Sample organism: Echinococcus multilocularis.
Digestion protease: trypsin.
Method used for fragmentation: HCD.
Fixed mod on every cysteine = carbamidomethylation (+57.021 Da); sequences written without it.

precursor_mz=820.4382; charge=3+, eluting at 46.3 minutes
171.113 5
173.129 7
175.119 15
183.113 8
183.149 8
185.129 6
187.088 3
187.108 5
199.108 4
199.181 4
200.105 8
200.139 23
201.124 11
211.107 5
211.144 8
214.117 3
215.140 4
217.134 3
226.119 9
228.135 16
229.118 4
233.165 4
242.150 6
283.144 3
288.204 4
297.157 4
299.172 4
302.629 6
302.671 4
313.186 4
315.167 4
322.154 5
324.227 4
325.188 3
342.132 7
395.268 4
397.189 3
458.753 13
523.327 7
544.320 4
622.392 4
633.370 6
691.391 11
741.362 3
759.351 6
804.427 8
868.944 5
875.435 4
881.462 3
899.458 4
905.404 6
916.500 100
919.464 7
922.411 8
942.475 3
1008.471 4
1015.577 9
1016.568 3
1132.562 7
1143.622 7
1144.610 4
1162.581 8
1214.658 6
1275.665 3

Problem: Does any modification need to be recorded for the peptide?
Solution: No modifications to list.

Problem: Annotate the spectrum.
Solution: 916.500 -> y(7) | 200.139 -> a(2) | 228.135 -> b(2) | 175.119 -> y(1) | 458.753 -> y(7)²⁺ | 201.124 -> internal-LS | 691.391 -> y(5) | 1015.577 -> y(8) | 226.119 -> internal-PQ | 922.411 -> b(8) | 211.144 -> internal-PI | 183.113 -> internal-LS-H2O | 183.149 -> internal-PI-CO | 200.105 -> internal-AQ | 1143.622 -> y(9) | 523.327 -> internal-PILAQ | 1132.562 -> b(10) | 173.129 -> internal-LS-CO | 185.129 -> internal-LA | 242.150 -> internal-QL | 759.351 -> b(7) | 1214.658 -> y(10) | 211.107 -> b(2)-NH3 | 324.227 -> internal-PIL | 313.186 -> internal-LAQ | 544.320 -> y(4) | 288.204 -> y(2) | 395.268 -> internal-PILA | 299.172 -> internal-AQV | 622.392 -> internal-PILAQV | 315.167 -> b(3) | 229.118 -> internal-EV | 297.157 -> b(3)-H2O | 325.188 -> internal-QVP

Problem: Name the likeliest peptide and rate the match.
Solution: NLSSEEVYPILAQVPQFQQLR
How sure: very high

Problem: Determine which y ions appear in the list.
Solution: y1, y2, y4, y5, y7, y8, y9 and y10.

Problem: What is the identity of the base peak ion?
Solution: The peak at m/z 916.500 is y(7): the last 7 residues (PQFQQLR), charge 1+.